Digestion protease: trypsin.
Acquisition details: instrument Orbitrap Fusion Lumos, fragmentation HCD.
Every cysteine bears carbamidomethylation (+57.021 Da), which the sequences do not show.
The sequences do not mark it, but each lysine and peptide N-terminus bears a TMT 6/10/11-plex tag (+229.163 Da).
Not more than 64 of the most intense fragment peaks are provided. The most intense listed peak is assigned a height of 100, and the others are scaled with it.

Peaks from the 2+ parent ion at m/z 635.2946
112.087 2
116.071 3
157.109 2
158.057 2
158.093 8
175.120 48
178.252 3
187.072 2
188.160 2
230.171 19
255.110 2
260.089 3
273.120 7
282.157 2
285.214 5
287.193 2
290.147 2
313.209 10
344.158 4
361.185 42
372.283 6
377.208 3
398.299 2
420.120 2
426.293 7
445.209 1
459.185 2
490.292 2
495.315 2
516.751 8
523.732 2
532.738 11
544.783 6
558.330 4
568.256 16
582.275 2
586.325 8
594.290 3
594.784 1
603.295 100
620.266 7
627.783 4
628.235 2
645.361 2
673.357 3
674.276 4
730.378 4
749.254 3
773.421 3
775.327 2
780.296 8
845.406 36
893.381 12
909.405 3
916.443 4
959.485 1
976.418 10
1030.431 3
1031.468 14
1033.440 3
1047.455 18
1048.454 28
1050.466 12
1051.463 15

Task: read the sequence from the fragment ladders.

The uncharged mass of the precursor at m/z 635.2946 (2+) is 1268.575 Da.

y ions in order from the C-terminus, measured from water plus a proton (19.018):
y1 175.120: +156.102 = R
y2 290.147: +115.027 = D
y3 361.185: +71.038 = A
y 620.266: +259.081 = tentatively C(+57.02) + V, or M + Q, order unknown
y 780.296: +160.030 = C(+57.02)
y 893.381: +113.085 = L/I
Subtract the last y ion from the whole peptide (MH+): 376.20 = M(+15.99) with the terminal +229.16

b ladder from the N-terminus, baseline proton = 1.007:
b1 377.208: +376.201 = M(+15.99) with the terminal +229.16
b2 490.292: +113.084 = L/I
b 909.405: +419.113 = a gap of unknown composition
What remains between the final b ion and the whole peptide (MH+, less water)? 342.17 = tentatively R + W, order unknown

From these steps alone: M[Oxidation]LC<gap 259.081>ADR. L is written for L/I.

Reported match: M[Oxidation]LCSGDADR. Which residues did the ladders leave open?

- SGD: calculated 259.080, observed 259.081
The peptide's calculated mass is 1268.569 Da.

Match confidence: firm
Matched peaks: imm. R-NH3 112.087 | y1-H2O 157.109 | y1-NH3 158.093 | y1 175.120 | cleaved tag 230.171 | internal SGD 260.089 | y2-NH3 273.120 | y2 290.147 | y3-NH3 344.158 | y3 361.185 | b1 377.208 | internal CSGD 420.120 | b2-CH4SO 426.293 | y4-NH3 459.185 | b2 490.292 | b3-CH4SO 586.325 | prec-CH4SO 2+ 603.295 | y6 620.266 | b4-CH4SO 673.357 | b5-CH4SO 730.378 | y7 780.296 | b6-CH4SO 845.406 | y8 893.381 | b6 909.405 | b7-CH4SO 916.443 | b8-CH4SO 1031.468